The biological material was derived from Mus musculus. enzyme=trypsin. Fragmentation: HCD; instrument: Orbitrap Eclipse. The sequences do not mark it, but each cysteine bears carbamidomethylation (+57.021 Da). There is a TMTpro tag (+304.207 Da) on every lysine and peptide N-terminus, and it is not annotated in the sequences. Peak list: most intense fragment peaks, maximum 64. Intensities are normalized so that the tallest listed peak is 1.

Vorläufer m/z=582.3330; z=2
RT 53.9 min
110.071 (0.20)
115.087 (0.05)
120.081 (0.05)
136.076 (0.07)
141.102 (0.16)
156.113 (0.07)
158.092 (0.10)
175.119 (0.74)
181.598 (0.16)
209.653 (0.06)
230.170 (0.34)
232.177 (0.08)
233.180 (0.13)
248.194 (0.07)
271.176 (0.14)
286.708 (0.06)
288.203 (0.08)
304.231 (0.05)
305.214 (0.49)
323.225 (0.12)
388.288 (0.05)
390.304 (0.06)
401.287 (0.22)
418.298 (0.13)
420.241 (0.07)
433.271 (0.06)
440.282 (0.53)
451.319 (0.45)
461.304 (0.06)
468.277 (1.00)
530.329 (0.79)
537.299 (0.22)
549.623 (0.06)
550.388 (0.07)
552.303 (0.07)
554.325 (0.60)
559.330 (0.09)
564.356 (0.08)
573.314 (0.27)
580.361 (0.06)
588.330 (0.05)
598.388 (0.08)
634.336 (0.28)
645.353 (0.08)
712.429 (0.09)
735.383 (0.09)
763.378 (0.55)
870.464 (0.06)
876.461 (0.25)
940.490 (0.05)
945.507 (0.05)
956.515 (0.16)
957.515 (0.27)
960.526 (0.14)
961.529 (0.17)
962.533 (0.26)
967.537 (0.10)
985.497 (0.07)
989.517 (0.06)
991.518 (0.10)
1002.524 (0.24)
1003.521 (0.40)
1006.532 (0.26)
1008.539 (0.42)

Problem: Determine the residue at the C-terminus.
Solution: Residue: arginine (R).

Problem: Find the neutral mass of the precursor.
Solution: That works out to 1162.651 Da: (m/z − 1.00728) × 2.

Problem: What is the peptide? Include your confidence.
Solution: S[Formyl]VDEIIR (strong)

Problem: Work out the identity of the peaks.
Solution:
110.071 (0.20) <?>
115.087 (0.05) <?>
120.081 (0.05) <?>
136.076 (0.07) <?>
141.102 (0.16) <?>
156.113 (0.07) <?>
158.092 (0.10) <y1-17>
175.119 (0.74) <y1>
181.598 (0.16) <?>
209.653 (0.06) <?>
230.170 (0.34) <?>
232.177 (0.08) <?>
233.180 (0.13) <?>
248.194 (0.07) <?>
271.176 (0.14) <y2-17>
286.708 (0.06) <?>
288.203 (0.08) <y2>
304.231 (0.05) <?>
305.214 (0.49) <cleaved tag>
323.225 (0.12) <?>
388.288 (0.05) <?>
390.304 (0.06) <?>
401.287 (0.22) <y3>
418.298 (0.13) <?>
420.241 (0.07) <b1>
433.271 (0.06) <?>
440.282 (0.53) <?>
451.319 (0.45) <?>
461.304 (0.06) <?>
468.277 (1.00) <?>
530.329 (0.79) <y4>
537.299 (0.22) <?>
549.623 (0.06) <?>
550.388 (0.07) <?>
552.303 (0.07) <?>
554.325 (0.60) <?>
559.330 (0.09) <?>
564.356 (0.08) <?>
573.314 (0.27) <?>
580.361 (0.06) <?>
588.330 (0.05) <?>
598.388 (0.08) <?>
634.336 (0.28) <b3>
645.353 (0.08) <y5>
712.429 (0.09) <?>
735.383 (0.09) <a4>
763.378 (0.55) <b4>
870.464 (0.06) <?>
876.461 (0.25) <b5>
940.490 (0.05) <?>
945.507 (0.05) <?>
956.515 (0.16) <?>
957.515 (0.27) <?>
960.526 (0.14) <?>
961.529 (0.17) <?>
962.533 (0.26) <?>
967.537 (0.10) <?>
985.497 (0.07) <?>
989.517 (0.06) <?>
991.518 (0.10) <?>
1002.524 (0.24) <?>
1003.521 (0.40) <?>
1006.532 (0.26) <?>
1008.539 (0.42) <?>

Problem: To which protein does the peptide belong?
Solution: Peroxiredoxin-1 (Prdx1, P35700), residues 152 to 158.

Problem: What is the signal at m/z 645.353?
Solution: The peak at m/z 645.353 belongs to y5, i.e. the last 5 residues (DEIIR), charge 1+.

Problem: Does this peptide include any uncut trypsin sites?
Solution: It has none.